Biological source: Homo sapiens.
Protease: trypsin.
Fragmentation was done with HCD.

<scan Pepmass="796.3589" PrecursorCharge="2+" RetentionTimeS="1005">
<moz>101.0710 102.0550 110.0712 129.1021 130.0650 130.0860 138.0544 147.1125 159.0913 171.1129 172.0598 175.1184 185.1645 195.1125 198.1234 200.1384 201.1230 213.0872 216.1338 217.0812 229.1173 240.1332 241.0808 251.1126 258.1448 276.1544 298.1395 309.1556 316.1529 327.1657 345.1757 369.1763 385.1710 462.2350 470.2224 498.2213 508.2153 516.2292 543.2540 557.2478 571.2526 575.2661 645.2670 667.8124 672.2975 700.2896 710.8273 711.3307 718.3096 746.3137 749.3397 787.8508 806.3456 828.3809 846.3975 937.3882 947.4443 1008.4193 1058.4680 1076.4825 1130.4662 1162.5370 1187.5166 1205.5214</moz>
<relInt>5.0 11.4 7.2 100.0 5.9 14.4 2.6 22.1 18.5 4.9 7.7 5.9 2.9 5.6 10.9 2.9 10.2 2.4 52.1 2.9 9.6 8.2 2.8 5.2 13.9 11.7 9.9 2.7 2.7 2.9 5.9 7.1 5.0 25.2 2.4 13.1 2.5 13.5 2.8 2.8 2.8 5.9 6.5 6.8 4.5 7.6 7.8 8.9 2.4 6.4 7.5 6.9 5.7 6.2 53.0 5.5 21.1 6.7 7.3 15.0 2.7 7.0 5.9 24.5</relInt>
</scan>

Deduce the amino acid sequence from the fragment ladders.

Neutral mass 1590.703 Da (precursor m/z 796.3589, 2+).

The y series goes from the C-terminus, and its starting value is water plus a proton (19.018):
y1 147.1125: +128.0947 = K
y2 276.1544: +129.0419 = E
y3 462.2350: +186.0806 = W
y ion 749.3397: +287.1047 = a gap (residues unknown)
y ion 846.3975: +97.0578 = P
y ion 947.4443: +101.0468 = T
y ion 1076.4825: +129.0382 = E
y ion 1205.5214: +129.0389 = E
End of the y ladder to MH+: 386.19 = a gap (residues unknown)

b ladder, read from the N-terminal end, beginning with a proton (1.007):
b ion 172.0598: +171.0525 = possibly G + N (order not shown)
b ion 516.2292: +344.1694 = a gap (residues unknown)
b ion 645.2670: +129.0378 = E
b ion 746.3137: +101.0467 = T
b ion 1130.4662: +384.1525 = a gap (residues unknown)
Step from the final b ion to the whole peptide (MH+ - H2O): 443.23 = a gap (residues unknown)

From b 172.0598, y 1205.5214 and the neutral mass: 215.14 = possibly K + S (order not shown)

These singly charged ions give only part of the sequence: [gap 171.0525][gap 215.14]EETP[gap 287.1047]WEK.

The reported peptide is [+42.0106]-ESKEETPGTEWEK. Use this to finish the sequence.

[+42.0106]-E accounts for the 171.0525 gap (calc. 171.053).
SK accounts for the 215.14 gap (calc. 215.127).
GTE accounts for the 287.1047 gap (calc. 287.112).
The peptide's calculated mass is 1590.705 Da.

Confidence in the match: 0.99
Explained peaks: y1 = 147.1125, y2 = 276.1544, y3 = 462.2350, y6 = 749.3397, y7 = 846.3975, y8 = 947.4443, y9 = 1076.4825, y10 = 1205.5214, y12(2+) = 710.8273, b1 = 172.0598, b4 = 516.2292, b5 = 645.2670, b6 = 746.3137, b10 = 1130.4662, y1-H2O = 129.1021, y1-NH3 = 130.0860, y2-H2O = 258.1448, y7-H2O = 828.3809, y9-H2O = 1058.4680, y10-H2O = 1187.5166, b2-H2O = 241.0808, b3-H2O = 369.1763, b4-H2O = 498.2213, p-NH3(2+) = 787.8508, int SK-H2O = 198.1234, int SK = 216.1338, int SKE-H2O = 327.1657, int SKE = 345.1757, int ETPG = 385.1710, int PGTEW = 571.2526, int PGTEWE = 700.2896, immonium E = 102.0550, immonium W = 159.0913, y12(2+) iso1 = 711.3307